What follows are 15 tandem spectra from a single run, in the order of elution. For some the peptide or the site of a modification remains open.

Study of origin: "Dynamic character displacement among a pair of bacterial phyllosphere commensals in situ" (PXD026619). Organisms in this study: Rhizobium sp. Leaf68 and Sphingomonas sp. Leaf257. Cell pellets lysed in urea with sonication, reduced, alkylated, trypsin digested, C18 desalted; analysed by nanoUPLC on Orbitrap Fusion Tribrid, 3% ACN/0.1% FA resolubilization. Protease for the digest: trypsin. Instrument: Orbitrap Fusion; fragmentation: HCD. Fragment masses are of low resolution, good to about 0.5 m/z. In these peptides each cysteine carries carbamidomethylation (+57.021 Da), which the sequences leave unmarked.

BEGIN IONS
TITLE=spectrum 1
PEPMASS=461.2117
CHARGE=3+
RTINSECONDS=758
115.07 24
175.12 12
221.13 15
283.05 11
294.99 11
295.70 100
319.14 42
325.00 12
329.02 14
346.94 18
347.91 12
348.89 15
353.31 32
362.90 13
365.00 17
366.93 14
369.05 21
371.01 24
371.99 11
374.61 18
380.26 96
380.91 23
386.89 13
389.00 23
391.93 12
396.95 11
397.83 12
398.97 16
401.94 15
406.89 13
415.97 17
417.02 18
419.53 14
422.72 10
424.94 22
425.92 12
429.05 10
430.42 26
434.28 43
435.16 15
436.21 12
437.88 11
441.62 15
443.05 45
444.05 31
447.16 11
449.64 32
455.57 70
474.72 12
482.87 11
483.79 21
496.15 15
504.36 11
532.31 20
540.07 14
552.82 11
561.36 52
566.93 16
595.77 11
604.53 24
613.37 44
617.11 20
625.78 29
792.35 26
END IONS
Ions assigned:
115.07 → b2
175.12 → y1
295.70 → y5++
319.14 → y3
353.31 → y6++
380.26 → y9+++
396.95 → b7++
434.28 → y4
435.16 → y4 isotope
455.57 → parent-H2O+++
474.72 → b8++
532.31 → b9++
604.53 → b11++
792.35 → b7
Best hit: GGENRYDRDSGR
Match probability: 80%

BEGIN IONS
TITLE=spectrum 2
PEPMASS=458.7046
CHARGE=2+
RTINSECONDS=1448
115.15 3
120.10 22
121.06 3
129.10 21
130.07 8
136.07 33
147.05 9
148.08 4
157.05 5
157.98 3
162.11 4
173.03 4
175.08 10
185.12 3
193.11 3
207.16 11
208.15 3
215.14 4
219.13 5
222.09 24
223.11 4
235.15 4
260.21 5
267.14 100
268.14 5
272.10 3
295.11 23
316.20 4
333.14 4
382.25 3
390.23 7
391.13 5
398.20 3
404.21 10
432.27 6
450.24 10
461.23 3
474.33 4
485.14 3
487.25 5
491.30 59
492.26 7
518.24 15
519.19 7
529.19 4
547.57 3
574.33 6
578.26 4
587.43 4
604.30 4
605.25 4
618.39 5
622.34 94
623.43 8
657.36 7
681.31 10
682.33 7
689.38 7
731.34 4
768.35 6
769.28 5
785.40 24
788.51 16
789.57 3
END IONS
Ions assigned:
136.07 → immonium Y
175.08 → y1
215.14 → y2-NH3
267.14 → a2
295.11 → b2
316.20 → y3-NH3
333.14 → y3
398.20 → a3
404.21 → y4
491.30 → y5
492.26 → y5 isotope
604.30 → y6-H2O
622.34 → y6
623.43 → y6 isotope
768.35 → y7-NH3
785.40 → y7
Best hit: MYMSATGR
Match probability: 99%

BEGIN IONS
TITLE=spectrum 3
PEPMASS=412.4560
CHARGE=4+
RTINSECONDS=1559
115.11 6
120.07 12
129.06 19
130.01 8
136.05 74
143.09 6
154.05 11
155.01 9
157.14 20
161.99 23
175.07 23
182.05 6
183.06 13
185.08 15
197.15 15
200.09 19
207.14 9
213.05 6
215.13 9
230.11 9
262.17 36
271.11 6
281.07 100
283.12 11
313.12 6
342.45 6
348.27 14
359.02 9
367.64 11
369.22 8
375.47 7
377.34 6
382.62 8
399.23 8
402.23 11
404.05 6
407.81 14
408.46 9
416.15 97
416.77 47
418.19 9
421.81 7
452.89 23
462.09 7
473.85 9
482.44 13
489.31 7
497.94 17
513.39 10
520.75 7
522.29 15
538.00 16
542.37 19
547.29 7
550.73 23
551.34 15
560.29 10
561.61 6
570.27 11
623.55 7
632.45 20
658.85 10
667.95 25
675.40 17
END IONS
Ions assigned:
120.07 → immonium F
136.05 → immonium Y
175.07 → y1
185.08 → b2
262.17 → y2
313.12 → b3
416.15 → y6++ or y10-H2O+++
473.85 → y7++
522.29 → y8++
547.29 → b5
550.73 → y9++
632.45 → y10++
667.95 → y11++
Best hit: LAQAYGPDHRFESR
Match probability: 98%

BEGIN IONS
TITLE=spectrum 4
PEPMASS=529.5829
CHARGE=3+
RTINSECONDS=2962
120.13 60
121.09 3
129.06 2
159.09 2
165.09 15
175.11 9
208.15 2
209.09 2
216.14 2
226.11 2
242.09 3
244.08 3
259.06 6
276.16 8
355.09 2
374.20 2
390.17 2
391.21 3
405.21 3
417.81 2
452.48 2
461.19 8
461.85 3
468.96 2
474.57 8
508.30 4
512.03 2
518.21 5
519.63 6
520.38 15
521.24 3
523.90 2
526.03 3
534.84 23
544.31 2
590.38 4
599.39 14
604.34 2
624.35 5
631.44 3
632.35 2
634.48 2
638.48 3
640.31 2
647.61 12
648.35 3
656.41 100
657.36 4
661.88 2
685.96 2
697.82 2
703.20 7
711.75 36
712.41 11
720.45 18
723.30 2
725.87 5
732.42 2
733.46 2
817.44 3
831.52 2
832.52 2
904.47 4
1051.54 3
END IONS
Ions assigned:
120.13 → immonium F
175.11 → y1
259.06 → b2-NH3
276.16 → b2
405.21 → y3
417.81 → y6++
461.19 → y7++
534.84 → y8++
544.31 → y4-NH3
599.39 → y9++
647.61 → y10-H2O++
648.35 → b5-H2O
656.41 → y10++
711.75 → y11-H2O++ or y11-NH3++
720.45 → y11++
Best hit: FQNEFSSWRTER
Match probability: 99%

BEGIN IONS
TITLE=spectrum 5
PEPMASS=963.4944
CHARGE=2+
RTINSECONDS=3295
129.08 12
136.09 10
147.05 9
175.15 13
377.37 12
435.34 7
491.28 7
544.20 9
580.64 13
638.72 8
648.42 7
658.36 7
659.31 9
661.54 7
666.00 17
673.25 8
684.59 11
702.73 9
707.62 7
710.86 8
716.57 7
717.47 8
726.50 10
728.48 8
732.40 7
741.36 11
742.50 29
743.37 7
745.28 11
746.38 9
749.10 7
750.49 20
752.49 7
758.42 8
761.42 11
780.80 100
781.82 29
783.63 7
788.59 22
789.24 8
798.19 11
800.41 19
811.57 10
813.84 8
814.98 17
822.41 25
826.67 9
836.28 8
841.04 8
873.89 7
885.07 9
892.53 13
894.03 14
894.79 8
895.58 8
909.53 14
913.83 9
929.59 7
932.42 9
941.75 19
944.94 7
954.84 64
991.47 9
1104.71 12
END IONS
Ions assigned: none
Best hit: none found

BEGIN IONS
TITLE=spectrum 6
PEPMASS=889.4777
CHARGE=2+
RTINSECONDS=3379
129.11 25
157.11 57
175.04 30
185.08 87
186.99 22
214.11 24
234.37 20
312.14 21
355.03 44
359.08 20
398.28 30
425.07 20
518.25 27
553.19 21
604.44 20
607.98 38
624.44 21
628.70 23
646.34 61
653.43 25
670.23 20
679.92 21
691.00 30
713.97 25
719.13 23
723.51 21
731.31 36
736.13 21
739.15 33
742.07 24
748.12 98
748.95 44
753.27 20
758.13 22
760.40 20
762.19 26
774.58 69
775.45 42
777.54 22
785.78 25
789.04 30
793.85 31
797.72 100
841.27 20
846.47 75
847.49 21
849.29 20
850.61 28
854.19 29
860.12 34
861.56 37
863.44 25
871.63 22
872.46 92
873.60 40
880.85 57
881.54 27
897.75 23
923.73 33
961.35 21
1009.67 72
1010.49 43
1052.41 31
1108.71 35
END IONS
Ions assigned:
129.11 → y1-H2O
157.11 → a2
185.08 → b2
398.28 → b4
646.34 → y5
653.43 → b7-NH3
670.23 → b7
691.00 → y12++
748.12 → y13++
797.72 → y14++
854.19 → y15++
880.85 → parent-H2O++
1009.67 → y8
1010.49 → y8 isotope
1108.71 → y9
Best hit: AIVNGSQVSFETLREK
Match probability: 90%

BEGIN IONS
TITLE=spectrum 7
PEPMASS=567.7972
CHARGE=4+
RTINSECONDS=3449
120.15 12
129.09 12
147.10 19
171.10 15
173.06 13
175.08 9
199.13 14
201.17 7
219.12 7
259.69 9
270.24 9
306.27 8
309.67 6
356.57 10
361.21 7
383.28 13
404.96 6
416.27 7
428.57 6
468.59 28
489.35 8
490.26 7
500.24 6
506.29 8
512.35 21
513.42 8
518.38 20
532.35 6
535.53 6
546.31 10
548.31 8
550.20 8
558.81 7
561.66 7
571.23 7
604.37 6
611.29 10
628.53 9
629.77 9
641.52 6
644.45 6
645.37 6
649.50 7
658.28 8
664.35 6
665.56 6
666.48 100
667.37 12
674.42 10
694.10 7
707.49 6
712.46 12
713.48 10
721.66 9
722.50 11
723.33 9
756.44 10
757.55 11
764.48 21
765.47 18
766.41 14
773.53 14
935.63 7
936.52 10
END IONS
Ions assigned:
175.08 → y1
383.28 → y3
512.35 → y4
513.42 → y4 isotope
532.35 → b5-H2O
548.31 → b12-H2O++
550.20 → b5
611.29 → y5
694.10 → b15++
712.46 → y6
722.50 → b16++
773.53 → b8-H2O
935.63 → y9-H2O
936.52 → y9-NH3
Best hit: EHGLLIAGGGHAMAAGLTVEAHR
Match probability: 98%

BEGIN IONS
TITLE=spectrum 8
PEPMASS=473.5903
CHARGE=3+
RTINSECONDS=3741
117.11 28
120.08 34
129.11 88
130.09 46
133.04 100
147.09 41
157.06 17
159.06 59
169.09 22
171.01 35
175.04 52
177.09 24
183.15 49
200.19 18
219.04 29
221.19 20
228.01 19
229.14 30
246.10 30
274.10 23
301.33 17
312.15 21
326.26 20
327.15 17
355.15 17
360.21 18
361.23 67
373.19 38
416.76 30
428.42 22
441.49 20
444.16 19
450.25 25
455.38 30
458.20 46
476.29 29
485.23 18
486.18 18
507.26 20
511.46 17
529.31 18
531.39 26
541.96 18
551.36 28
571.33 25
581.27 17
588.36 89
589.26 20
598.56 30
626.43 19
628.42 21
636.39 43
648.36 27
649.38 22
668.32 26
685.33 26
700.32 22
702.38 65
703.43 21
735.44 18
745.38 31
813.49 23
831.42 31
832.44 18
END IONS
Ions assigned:
157.06 → y1-H2O
159.06 → immonium W
175.04 → y1
274.10 → y2
361.23 → y3
373.19 → b3
531.39 → b5
571.33 → y5-NH3 or y10-H2O++
588.36 → y5
589.26 → y5 isotope
685.33 → y6-NH3
702.38 → y6
703.43 → y6 isotope
831.42 → b7
832.44 → b7 isotope
Best hit: MKIASWNINSVR
Match probability: 98%

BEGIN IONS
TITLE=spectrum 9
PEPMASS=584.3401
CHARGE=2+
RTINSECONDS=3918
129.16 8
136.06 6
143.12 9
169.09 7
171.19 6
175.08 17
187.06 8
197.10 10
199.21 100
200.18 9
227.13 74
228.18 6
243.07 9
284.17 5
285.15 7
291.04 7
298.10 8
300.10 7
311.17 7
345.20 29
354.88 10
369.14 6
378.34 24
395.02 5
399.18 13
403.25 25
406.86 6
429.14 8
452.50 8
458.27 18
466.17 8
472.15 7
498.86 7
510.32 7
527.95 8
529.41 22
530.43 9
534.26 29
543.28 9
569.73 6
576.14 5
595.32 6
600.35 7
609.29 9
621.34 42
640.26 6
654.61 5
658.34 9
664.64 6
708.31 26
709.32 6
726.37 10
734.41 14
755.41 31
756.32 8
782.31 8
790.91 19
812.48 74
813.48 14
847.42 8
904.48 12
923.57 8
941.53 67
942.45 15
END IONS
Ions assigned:
199.21 → a2
227.13 → b2
298.10 → b3
378.34 → y7++
472.15 → y4
527.95 → y10++
543.28 → y5
755.41 → y7
756.32 → y7 isotope
923.57 → y9-H2O
941.53 → y9
942.45 → y9 isotope
Best hit: LLADVLAEARP
Match probability: 55%

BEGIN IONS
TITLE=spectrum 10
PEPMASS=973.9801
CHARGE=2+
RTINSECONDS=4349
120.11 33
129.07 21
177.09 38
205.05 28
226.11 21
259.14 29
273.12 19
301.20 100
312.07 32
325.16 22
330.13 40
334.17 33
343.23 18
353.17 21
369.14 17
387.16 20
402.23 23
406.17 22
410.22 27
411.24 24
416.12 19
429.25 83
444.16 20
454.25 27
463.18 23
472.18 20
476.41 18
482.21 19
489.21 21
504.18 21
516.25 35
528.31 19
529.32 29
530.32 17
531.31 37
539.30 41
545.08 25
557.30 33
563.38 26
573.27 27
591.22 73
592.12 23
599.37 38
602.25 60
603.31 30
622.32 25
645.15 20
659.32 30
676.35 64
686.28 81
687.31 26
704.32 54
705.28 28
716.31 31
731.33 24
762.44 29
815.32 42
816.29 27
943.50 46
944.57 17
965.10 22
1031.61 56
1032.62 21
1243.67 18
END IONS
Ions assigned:
120.11 → immonium F
177.09 → a2
205.05 → b2
301.20 → y3
334.17 → b3
429.25 → y4
463.18 → b4
516.25 → b5-H2O or y10++
528.31 → y5
573.27 → b6-H2O
591.22 → b6
592.12 → b6 isotope
599.37 → y6
622.32 → y12++
676.35 → a7
686.28 → b7-H2O
687.31 → b7-H2O isotope
704.32 → b7
705.28 → b7 isotope
762.44 → y7
965.10 → parent-H2O++
1031.61 → y10
1032.62 → y10 isotope
1243.67 → y12
Best hit: GFEEAGIPDPTAYAVKPQG
Match probability: 99%

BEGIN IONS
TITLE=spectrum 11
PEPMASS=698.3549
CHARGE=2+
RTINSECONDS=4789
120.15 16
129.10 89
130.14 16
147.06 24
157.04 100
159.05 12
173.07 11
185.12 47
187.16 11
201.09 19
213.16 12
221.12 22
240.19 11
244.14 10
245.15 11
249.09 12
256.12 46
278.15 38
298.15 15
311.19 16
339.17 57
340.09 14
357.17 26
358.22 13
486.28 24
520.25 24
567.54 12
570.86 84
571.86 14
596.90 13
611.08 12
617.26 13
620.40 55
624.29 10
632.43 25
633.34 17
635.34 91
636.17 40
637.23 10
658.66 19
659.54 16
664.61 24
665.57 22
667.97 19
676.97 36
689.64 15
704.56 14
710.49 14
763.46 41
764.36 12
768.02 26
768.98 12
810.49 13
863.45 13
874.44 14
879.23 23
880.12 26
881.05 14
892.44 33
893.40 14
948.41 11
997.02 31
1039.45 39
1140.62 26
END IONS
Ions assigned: none
Best hit: none found

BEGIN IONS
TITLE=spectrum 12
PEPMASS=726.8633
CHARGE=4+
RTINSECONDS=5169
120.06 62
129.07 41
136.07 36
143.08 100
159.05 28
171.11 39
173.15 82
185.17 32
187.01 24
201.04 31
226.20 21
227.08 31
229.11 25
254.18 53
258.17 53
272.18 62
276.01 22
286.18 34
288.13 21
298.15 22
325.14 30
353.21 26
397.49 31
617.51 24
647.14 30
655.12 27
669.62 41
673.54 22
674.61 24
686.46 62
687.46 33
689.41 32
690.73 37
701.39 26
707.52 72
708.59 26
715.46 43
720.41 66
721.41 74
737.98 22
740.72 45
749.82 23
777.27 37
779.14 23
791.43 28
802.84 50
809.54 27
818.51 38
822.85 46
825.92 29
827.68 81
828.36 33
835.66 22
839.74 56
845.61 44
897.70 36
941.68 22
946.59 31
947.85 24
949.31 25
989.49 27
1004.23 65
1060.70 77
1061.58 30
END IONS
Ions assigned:
120.06 → immonium F
129.07 → y1-H2O
136.07 → immonium Y
143.08 → a2
159.05 → immonium W
171.11 → b2
272.18 → b3
276.01 → y2
353.21 → b4-H2O
617.51 → y11++ or b11-H2O++
686.46 → b6
687.46 → b6 isotope
701.39 → y13-H2O++ or y19-H2O+++
707.52 → y19+++
720.41 → y6
740.72 → y20+++
779.14 → y14++ or b14++
791.43 → y7
827.68 → y15++
845.61 → y22+++
946.59 → y17++
949.31 → y9
1004.23 → y18++
1060.70 → y19++
Best hit: GLTVEWVLDTHPHADHFSAAPYLAEK
Match probability: 99%

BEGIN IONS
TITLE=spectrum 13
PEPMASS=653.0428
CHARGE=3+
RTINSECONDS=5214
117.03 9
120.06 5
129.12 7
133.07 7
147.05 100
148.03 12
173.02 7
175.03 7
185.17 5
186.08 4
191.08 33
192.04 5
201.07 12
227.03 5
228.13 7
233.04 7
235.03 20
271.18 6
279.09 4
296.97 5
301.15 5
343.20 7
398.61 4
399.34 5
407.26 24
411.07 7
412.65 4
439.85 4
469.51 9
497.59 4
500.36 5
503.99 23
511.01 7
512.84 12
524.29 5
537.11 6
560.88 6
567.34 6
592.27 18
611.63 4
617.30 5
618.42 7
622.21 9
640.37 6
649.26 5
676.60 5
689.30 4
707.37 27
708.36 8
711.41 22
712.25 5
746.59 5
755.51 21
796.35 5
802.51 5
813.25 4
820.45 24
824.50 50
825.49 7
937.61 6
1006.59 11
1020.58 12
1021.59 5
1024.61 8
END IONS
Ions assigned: none
Best hit: unidentified

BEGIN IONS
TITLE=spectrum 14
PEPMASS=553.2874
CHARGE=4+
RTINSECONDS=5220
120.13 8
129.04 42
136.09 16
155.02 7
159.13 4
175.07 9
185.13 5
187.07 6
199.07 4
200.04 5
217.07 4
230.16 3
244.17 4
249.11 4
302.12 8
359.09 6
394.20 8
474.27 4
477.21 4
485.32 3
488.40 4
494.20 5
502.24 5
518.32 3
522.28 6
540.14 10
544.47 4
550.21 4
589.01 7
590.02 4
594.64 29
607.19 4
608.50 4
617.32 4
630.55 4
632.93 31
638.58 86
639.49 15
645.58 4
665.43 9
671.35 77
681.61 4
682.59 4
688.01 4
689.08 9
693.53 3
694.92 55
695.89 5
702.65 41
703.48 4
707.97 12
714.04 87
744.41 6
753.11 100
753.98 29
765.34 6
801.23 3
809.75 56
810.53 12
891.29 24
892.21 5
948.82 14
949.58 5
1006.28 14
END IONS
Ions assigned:
120.13 → immonium F
129.04 → b2
136.09 → immonium Y
175.07 → y1
200.04 → b3
518.32 → y4
540.14 → y13+++
594.64 → y14+++
632.93 → y15+++
638.58 → y10++
671.35 → y16+++
694.92 → y17+++
702.65 → y11++
707.97 → y18-H2O+++
714.04 → y18+++
753.11 → y12++
809.75 → y13++
891.29 → y14++
948.82 → y15++
1006.28 → y16++
Best hit: AGADDYLTKPFRVEELVMR
Match probability: 95%

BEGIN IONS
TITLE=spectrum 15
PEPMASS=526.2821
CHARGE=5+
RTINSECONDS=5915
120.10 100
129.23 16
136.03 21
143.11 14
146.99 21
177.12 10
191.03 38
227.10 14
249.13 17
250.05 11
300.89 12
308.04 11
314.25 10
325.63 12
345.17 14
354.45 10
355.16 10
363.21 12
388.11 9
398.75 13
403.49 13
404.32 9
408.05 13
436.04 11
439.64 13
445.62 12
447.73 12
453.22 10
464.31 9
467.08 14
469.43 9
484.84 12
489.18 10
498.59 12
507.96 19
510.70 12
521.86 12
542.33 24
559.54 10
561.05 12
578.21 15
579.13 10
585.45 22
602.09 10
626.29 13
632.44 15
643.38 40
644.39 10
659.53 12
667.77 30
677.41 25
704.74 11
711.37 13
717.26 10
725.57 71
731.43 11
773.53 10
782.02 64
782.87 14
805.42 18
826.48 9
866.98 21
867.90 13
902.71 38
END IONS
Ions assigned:
120.10 → immonium F
191.03 → a2
542.33 → y4
643.38 → y5
644.39 → y5 isotope
667.77 → y11++
711.37 → b8
725.57 → y12++
782.02 → y13++
866.98 → y15++
902.71 → y16++
Best hit: FAAVHAGGIAGLLDAVRDHLTTHER
Match probability: 98%